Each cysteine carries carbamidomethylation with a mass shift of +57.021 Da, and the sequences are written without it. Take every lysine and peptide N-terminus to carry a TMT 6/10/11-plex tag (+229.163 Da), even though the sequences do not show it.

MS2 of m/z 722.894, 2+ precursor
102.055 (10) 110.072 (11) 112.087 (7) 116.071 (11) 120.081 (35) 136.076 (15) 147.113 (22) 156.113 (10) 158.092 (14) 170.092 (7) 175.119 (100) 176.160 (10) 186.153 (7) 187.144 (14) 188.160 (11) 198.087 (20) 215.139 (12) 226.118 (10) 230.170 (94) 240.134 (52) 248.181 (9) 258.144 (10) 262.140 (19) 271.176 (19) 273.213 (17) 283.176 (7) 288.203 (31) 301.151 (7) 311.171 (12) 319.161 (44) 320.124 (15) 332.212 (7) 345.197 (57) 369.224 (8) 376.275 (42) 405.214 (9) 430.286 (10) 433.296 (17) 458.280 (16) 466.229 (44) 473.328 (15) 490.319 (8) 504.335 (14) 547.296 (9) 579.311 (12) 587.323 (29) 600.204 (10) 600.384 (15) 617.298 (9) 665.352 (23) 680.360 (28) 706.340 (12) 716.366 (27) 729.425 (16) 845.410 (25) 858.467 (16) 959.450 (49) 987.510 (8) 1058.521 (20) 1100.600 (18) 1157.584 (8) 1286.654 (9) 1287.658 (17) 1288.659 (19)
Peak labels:
ion	m/z
y1 +R	175.119
y2 +L	288.203
y5 +NVV	600.384
y6 +E	729.425
y7 +E	858.467
y8 +E	987.510
y9 +L	1100.600
b1 +D	345.197
b2 +L	458.280
b3 +E	587.323
b4 +E	716.366
b5 +E	845.410
b6 +N	959.450
b7 +V	1058.521
b8 +V	1157.584
y1-17	158.092
y2-17	271.176
a2	430.286
immonium E	102.055
immonium R-17	112.087
cleaved tag	230.170
First choice: DLEEENVVLR (confident)
PTMs: only the fixed ones
Chemical formula: C59[13C]4H106N15[15N]O22
Theoretical neutral mass: 1443.7772 Da
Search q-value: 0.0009
Precursor neutral mass: 1443.773 Da
Order not shown by the fragments: none

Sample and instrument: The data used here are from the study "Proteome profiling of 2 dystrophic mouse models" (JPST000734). The biological material was derived from Mus musculus. Conditions of this sample: strain: C57BL/6 background; material: tibialis anterior muscle; health: mixed: healthy and Duchenne muscular dystrophy models; time: 16 weeks of age; multiplexed genotypes: wild type, mdx, mdx52 (3 mice each); fraction: IEF fraction 14. Protein cleavage by trypsin. Instrument: Q Exactive, HCD.